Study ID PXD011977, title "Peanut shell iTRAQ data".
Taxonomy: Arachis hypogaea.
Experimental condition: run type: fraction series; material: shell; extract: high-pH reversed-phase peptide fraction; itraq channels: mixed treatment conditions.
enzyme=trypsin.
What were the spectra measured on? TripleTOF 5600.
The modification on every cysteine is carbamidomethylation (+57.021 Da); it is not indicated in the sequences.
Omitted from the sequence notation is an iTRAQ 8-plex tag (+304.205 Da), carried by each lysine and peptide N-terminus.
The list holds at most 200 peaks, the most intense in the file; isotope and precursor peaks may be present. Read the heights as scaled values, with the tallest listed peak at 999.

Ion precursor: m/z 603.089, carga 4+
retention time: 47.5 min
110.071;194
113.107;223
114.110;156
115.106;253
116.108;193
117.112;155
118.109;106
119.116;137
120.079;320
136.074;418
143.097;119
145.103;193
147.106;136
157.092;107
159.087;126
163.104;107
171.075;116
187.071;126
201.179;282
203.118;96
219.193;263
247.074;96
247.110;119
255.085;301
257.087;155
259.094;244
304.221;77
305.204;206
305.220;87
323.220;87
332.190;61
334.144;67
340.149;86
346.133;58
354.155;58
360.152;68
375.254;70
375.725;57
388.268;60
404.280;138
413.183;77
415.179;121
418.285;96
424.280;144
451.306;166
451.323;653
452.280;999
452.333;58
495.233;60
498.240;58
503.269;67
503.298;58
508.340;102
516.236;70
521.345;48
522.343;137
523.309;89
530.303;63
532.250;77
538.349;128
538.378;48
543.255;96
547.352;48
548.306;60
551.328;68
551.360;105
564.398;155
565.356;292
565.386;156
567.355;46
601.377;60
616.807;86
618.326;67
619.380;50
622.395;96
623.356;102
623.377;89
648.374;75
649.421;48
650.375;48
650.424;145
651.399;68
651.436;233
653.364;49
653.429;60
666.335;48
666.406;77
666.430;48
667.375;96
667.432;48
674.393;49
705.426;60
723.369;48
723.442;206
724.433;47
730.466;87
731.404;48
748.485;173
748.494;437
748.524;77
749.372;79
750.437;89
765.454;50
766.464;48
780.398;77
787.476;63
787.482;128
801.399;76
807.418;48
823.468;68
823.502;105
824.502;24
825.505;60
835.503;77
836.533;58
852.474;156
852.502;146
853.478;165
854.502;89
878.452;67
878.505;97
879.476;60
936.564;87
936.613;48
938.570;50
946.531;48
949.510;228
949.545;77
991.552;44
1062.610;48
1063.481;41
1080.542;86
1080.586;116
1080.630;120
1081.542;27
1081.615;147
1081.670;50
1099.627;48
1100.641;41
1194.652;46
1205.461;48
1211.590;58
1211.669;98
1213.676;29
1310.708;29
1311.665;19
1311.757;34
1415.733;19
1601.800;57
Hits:
  FITGELDMVYTSPSIK (confidence 0.99)
PTMs: only the fixed ones
Chemical formula: C96[13C]14H177N23[15N]2O32S
Calculated monoisotopic mass: 2408.3123 Da
Share of listed intensity explained: 34%
Cleavages seen: 13 of 15
Measured neutral mass: 2408.327 Da
Stretches of unproven order: L6-D7, M8-V9
Interpreted peaks: 451.323 y1; 564.398 y2; 651.436 y3; 748.485 y4; 835.503 y5; 936.564 y6; 1099.627 y7; 452.280 b1; 565.356 b2; 666.406 b3; 723.442 b4; 852.474 b5; 1080.586 b7; 1310.708 b9; 730.466 y4-H2O; 1081.615 y7-H2O; 547.352 b2-H2O; 705.426 b4-H2O; 424.280 a1; 415.179 internal-GELD; 136.074 Y immonium; 113.107 reporter; 114.110 reporter; 115.106 reporter; 116.108 reporter; 117.112 reporter; 118.109 reporter; 119.116 reporter; 853.478 b5 M+1